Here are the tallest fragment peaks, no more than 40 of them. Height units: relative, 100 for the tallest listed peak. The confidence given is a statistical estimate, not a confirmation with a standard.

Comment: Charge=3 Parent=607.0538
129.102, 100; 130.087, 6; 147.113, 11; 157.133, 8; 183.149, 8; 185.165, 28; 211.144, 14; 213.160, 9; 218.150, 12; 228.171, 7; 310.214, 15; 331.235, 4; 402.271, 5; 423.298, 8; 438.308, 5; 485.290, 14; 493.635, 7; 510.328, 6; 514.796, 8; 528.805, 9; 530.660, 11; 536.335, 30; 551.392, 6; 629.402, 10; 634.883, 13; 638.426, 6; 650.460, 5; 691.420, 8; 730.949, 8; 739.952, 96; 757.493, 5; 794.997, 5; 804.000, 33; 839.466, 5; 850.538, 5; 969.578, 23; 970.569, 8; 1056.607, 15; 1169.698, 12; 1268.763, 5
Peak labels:
- y1-H2O, 129.102
- y15^2, 739.952
- y16^2, 804.000
- y16^3, 536.335
- a2, 185.165
- y10, 969.578
- y11, 1056.607
- internal PLV, 310.214
- b4-NH3^2, 211.144
- y10^2, 485.290
- y13^2, 634.883
- y2, 218.150
- y12, 1169.698
- y1, 147.113
- y7, 629.402
- b2, 213.160
- y11^2, 528.805
- y14^2, 691.420
- internal PLVL, 423.298
- y15-H2O^2, 730.949
- internal VK, 228.171
- y15^3, 493.635
- b5, 551.392
- internal PLVLS, 510.328
- y1-NH3, 130.087
- b4, 438.308
- y16-H2O^2, 794.997
- y8, 757.493
- y13, 1268.763
- b6, 650.460
- y4, 402.271
- y3, 331.235
Candidate peptides:
1. LVKPLVLSPDKGAVALAK [very high, 99%]
Elemental formula: C85H151N21O22
Matched intensity: 90%
Bond coverage: 13 of 17
From protein: Ribose-phosphate pyrophosphokinase (prsA, Q6M061)
Position in protein: 154-171
Protein's organism: Methanococcus maripaludis
Order taken from the database: L1-V2, P9-D10, G12-V14

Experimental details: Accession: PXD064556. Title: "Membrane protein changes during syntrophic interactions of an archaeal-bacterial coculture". The study's record names Nitratidesulfovibrio vulgaris str. Hildenborough and Methanococcus maripaludis S2. The study examines how membrane proteins change when the methanogenic archaeon Methanococcus maripaludis grows in syntrophic coculture with the bacterium Desulfovibrio vulgaris. Monocultures of each partner and cocultures were grown anaerobically in CCMA medium to stationary phase, in 5 biological replicates each, and analysed by label-free proteomics. Conditions of this sample: treatment: monoculture; material: whole cells; medium: CCMA medium, anaerobic, 37 °C; time: stationary phase. Proteins were cut into peptides with trypsin. Instrument: Orbitrap Exploris 480; fragmentation: HCD.